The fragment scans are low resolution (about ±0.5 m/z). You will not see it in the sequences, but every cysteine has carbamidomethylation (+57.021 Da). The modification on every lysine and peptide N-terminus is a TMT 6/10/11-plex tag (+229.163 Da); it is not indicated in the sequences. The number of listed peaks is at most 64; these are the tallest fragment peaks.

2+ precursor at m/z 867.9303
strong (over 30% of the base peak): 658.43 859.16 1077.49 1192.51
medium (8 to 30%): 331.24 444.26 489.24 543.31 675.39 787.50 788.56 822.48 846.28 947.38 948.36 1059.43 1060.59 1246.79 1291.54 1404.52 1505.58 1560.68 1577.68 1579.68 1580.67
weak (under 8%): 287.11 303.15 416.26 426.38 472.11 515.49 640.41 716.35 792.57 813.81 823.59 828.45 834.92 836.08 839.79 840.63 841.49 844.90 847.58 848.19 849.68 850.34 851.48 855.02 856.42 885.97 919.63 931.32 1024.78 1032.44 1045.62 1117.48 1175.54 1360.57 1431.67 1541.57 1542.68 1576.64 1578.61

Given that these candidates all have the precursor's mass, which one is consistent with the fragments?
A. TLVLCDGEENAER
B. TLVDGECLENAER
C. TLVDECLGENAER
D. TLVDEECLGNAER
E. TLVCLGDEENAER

Answer: C

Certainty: almost certain
Peaks accounted for: [(489.24, "y4"), (675.39, "y6"), (948.36, "y8"), (1077.49, "y9"), (1192.51, "y10"), (1291.54, "y11"), (1404.52, "y12"), (331.24, "b1"), (444.26, "b2"), (543.31, "b3"), (658.43, "b4"), (787.50, "b5"), (947.38, "b6"), (1060.59, "b7"), (1117.48, "b8"), (1246.79, "b9"), (1360.57, "b10"), (1431.67, "b11"), (1560.68, "b12"), (287.11, "y2-NH3"), (472.11, "y4-NH3"), (931.32, "y8-NH3"), (1059.43, "y9-H2O"), (1175.54, "y10-NH3"), (426.38, "b2-H2O"), (640.41, "b4-H2O"), (303.15, "a1"), (416.26, "a2"), (515.49, "a3"), (859.16, "prec-H2O 2+")]